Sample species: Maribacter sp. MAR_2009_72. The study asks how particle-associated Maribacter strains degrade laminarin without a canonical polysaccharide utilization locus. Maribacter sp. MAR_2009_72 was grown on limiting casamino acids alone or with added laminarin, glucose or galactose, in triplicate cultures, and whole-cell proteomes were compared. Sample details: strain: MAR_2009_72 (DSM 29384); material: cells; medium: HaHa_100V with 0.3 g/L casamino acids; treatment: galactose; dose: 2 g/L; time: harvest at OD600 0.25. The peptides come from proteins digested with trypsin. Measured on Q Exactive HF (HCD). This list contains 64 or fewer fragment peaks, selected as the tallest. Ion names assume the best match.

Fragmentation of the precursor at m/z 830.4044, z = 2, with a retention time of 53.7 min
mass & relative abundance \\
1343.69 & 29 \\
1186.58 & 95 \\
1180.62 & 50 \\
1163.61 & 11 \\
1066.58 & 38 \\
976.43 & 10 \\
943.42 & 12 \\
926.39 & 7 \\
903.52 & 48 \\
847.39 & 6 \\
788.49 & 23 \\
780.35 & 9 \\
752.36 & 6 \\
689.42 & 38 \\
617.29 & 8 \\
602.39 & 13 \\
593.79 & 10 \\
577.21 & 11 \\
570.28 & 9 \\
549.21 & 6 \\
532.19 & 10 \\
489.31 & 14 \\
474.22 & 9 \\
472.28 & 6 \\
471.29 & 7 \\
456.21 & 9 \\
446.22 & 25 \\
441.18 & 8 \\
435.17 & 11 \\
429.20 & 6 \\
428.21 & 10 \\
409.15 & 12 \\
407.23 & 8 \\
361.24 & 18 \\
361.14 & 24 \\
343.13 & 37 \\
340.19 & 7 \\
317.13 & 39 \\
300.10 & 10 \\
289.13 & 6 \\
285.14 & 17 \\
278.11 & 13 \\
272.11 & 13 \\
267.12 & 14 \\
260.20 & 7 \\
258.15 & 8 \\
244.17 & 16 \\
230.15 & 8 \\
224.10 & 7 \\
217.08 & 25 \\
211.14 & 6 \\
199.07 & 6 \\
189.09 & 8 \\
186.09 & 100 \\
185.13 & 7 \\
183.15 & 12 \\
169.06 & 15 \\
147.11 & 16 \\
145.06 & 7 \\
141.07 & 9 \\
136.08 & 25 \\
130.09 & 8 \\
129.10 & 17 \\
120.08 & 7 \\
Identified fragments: y1 +K = 147.11, y2 +L = 260.20, y3 +T = 361.24, y4 +Q = 489.31, y5 +L = 602.39, y6 +S = 689.42, y7 +V = 788.49, y8 +D = 903.52, y9 +Y = 1066.58, y10 +N = 1180.62, y11 +Y = 1343.69, b2 +AN = 186.09, b3 +M = 317.13, y1-H2O = 129.10, y1-NH3 = 130.09, y4-H2O = 471.29, y4-NH3 = 472.28, b2-NH3 = 169.06, b3-NH3 = 300.10, b5-NH3 = 577.21, a3 = 289.13, int YN = 278.11, int NMY = 409.15, int YNY = 441.18, immonium Y = 136.08
Best hit: ANMYNYDVSLQTLK
Match probability: 0.99
Alternative assignments: none
PTMs: none
Elemental formula: C73H114N18O24S
Calculated monoisotopic mass: 1658.7974 Da
Error: -1.9 ppm
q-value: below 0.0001
Neutral mass: 1658.794 Da
Residues whose order the peaks leave open: A1-N2